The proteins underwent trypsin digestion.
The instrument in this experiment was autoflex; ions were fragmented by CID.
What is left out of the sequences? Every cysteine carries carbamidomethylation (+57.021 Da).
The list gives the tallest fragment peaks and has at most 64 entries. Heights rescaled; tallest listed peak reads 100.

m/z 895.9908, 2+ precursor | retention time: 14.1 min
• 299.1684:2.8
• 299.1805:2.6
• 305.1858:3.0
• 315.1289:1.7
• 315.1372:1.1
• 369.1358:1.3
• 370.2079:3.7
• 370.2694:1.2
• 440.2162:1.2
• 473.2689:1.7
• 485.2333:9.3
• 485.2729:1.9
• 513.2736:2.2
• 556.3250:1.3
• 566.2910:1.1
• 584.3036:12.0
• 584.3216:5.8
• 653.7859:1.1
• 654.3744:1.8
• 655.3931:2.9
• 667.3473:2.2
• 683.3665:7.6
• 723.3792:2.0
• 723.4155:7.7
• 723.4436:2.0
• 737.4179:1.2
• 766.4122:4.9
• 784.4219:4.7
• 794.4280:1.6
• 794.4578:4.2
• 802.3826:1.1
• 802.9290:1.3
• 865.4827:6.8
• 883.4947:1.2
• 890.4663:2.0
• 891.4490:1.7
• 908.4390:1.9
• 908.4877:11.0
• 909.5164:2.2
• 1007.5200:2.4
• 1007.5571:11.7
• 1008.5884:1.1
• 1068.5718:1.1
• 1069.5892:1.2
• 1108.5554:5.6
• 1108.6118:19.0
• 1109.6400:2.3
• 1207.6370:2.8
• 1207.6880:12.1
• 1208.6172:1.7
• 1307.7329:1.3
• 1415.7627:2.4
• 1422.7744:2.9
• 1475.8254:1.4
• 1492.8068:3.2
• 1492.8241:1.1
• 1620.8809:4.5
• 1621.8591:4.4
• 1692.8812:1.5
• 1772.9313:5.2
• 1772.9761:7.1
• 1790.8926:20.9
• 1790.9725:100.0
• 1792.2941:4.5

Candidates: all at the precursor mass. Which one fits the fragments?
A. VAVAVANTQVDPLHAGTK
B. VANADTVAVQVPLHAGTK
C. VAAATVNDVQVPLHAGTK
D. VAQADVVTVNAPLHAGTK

Choice D, VAQADVVTVNAPLHAGTK. How many b and y ions does each candidate match? 6 for A, 6 for B, 6 for C and 19 for D.

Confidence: high
Peak identities: y3 = 305.19, y5 = 513.27, y7 = 723.42, y8 = 794.46, y9 = 908.49, y10 = 1007.56, y11 = 1108.61, y12 = 1207.69, y15 = 1492.81, y16 = 1620.88, b3 = 299.17, b4 = 370.21, b5 = 485.23, b6 = 584.30, b7 = 683.37, b8 = 784.42, b9 = 883.49, b11 = 1068.57, b14 = 1415.76, b6-H2O = 566.29, b8-H2O = 766.41, b9-H2O = 865.48, parent = 1790.97, int. QAD = 315.13